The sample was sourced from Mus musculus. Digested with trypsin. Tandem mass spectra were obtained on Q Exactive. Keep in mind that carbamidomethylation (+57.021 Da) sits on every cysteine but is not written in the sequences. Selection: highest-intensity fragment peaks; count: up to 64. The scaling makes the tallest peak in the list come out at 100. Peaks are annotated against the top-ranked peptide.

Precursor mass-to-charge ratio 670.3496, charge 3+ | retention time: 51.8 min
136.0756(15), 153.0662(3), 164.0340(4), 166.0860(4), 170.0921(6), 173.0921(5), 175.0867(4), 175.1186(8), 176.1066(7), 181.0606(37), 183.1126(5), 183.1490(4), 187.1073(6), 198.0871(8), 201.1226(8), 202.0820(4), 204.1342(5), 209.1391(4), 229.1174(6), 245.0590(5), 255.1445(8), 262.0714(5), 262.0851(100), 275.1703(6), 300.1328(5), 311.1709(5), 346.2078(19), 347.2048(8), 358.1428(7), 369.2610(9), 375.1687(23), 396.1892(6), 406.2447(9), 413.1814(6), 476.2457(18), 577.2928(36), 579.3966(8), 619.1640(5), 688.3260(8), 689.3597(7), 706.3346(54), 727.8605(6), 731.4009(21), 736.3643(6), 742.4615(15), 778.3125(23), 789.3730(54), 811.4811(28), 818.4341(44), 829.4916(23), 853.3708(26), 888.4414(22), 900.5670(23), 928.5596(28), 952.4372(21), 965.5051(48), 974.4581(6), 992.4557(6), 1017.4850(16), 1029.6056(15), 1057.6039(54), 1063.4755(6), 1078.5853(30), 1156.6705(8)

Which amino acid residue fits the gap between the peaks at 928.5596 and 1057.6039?
Measured gap 129.0443 versus residue mass 129.0426: a match to glutamate (E).

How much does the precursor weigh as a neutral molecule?
Neutral mass = 3 × (m/z − 1.00728) = 2008.027 Da.

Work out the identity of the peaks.
y1 +R	175.1186
y3 +TA	347.2048
y4 +E	476.2457
y5 +T	577.2928
y6 +E	706.3346
y7 +M(ox)	853.3708
y8 +V	952.4372
b3 +LVR	369.2610
b5 +PL	579.3966
b6 +Y	742.4615
b7 +S	829.4916
b8 +V	928.5596
b9 +E	1057.6039
b10 +V	1156.6705
y6-H2O	688.3260
y7-CH4SO	789.3730
y8-CH4SO	888.4414
y9-CH4SO	1017.4850
y9-H2O	1063.4755
b7-H2O	811.4811
b7-H2O++	406.2447
a8	900.5670
a9	1029.6056
Y immonium	136.0756

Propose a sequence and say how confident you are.
LVRPLYSVEVM(ox)ETETAR (confidence 99%)
Looks chimeric with: NM(ox)LFSGTNIAAGK (2+, m/z 670.34): y2 204.1342, b2 262.0851, y3 275.1703, y4 346.2078, b3 375.1687, y8 731.4009, y9 818.4341, y10 965.5051, y11 1078.5853